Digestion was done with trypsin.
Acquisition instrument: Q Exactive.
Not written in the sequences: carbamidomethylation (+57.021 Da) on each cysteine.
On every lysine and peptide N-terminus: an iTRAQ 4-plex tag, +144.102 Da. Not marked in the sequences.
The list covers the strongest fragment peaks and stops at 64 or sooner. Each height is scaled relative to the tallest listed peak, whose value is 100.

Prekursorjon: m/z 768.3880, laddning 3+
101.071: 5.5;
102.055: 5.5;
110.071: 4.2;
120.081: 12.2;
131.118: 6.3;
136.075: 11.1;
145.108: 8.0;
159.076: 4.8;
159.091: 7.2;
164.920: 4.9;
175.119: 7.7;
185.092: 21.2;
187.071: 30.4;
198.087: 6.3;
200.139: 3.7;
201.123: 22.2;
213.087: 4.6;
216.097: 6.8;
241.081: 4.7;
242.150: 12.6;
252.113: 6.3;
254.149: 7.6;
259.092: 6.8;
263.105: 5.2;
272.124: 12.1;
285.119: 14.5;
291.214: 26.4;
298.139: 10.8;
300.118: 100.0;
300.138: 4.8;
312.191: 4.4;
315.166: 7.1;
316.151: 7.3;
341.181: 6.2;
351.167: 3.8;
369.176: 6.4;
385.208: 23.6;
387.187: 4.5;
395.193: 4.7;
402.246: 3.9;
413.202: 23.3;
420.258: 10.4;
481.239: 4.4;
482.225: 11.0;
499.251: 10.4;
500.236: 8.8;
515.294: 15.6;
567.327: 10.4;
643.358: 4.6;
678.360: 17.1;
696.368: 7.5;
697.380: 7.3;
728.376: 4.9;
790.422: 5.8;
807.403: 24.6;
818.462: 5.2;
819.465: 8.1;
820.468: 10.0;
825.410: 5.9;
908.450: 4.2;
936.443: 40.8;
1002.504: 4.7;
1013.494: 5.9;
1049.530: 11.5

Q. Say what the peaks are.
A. 291.214 (y1) | 420.258 (y2) | 567.327 (y3) | 696.368 (y4) | 825.410 (y5) | 1013.494 (y7) | 515.294 (b3) | 678.360 (b4) | 807.403 (b5) | 936.443 (b6) | 1049.530 (b7) | 402.246 (y2-H2O) | 908.450 (y6-H2O) | 101.071 (imm. Q) | 102.055 (imm. E) | 120.081 (imm. F) | 136.075 (imm. Y) | 145.108 (tag ion)

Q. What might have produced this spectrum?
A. LQEYEEIIQSTEEFEK 99%